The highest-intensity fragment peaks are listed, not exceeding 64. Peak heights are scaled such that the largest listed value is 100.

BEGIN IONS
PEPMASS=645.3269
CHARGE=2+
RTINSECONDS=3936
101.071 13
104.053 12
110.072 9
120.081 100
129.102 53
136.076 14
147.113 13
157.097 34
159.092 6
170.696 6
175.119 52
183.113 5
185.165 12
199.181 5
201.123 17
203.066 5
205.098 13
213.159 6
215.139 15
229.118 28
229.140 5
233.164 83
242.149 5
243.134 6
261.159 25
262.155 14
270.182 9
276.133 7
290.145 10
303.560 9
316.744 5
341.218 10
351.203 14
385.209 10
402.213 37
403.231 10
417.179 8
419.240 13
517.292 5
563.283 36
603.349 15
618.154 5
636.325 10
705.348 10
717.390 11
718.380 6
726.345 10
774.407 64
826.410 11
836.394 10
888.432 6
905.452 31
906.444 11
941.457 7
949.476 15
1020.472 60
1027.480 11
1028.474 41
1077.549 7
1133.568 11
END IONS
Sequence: GVIDMGNSLIDR [confident]
PTMs: none
Elemental formula: C53H92N16O19S
Theoretical neutral mass: 1288.6445 Da
Precursor mass error: -4.1 ppm
Explained intensity: 37%
Bond coverage: 9 of 11
Order not shown by the fragments: G1-V2, S8-L9
Fragment annotation: 175.12 is y1; 290.15 is y2; 403.23 is y3; 603.35 is y5; 717.39 is y6; 774.41 is y7; 905.45 is y8; 1020.47 is y9; 1133.57 is y10; 157.10 is b2; 270.18 is b3; 385.21 is b4; 888.43 is y8-NH3; 129.10 is a2; 636.33 is parent-H2O++; 417.18 is int IDMG; 104.05 is imm M
Likely co-fragmented peptide: FLSDVYPDGFK (2+), giving 147.11 is y1; 261.16 is b2; 351.20 is y3; 563.28 is y5; 726.35 is y6; 1027.48 is y9

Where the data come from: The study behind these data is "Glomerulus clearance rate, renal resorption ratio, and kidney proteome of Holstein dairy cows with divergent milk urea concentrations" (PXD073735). The origin of the sample is Bos taurus. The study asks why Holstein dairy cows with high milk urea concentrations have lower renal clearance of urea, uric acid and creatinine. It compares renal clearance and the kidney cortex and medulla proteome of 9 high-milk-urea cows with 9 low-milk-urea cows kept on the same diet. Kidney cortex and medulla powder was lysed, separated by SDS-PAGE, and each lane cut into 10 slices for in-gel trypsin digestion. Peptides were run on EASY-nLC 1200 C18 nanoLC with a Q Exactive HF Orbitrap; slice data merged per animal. Recorded for this sample: strain: German Holstein; material: kidney cortex and medulla; medium: total mixed ration, 15% crude protein. The protease used was trypsin. MS instrument: Q Exactive HF.